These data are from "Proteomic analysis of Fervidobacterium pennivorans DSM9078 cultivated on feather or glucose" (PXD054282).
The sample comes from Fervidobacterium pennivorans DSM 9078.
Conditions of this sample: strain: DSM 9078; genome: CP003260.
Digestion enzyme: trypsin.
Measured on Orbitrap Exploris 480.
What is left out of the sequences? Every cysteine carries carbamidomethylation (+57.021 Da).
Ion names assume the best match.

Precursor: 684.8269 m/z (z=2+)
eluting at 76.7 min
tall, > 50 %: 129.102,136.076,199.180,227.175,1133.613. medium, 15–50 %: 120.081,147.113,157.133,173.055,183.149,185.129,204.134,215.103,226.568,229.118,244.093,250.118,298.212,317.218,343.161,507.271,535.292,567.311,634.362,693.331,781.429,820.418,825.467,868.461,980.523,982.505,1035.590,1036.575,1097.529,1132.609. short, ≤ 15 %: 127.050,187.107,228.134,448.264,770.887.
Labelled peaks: y1 (147.113), y2 (204.134), y3 (317.218), y4 (448.264), y5 (535.292), y6 (634.362), y7 (781.429), y8 (868.461), y9 (982.505), y10 (1097.529), b2 (173.055), y1-H2O (129.102), y2-NH3 (187.107), Imm-F (120.081)
Best candidate: GDVDNSFVSMLGK
Conf.: confident, 99%
Mods: none | Monoisotopic mass: 1367.6391 Da | Error: +0.1 ppm | Matched intensity: 33% | Protein match: Ferrous iron transport protein B (Ferpe_0793, H9UBL6) | Protein's organism: Fervidobacterium pennivorans | Observed mass: 1367.639 Da | Stretches of unproven order: G1-D2
Another precursor seems to contribute: LLAIVENYPTLKADANFR, charge 3, m/z 683.38; its peaks: b2 (227.175), b3 (298.212), y4 (507.271), y6 (693.331), y10 (1132.609)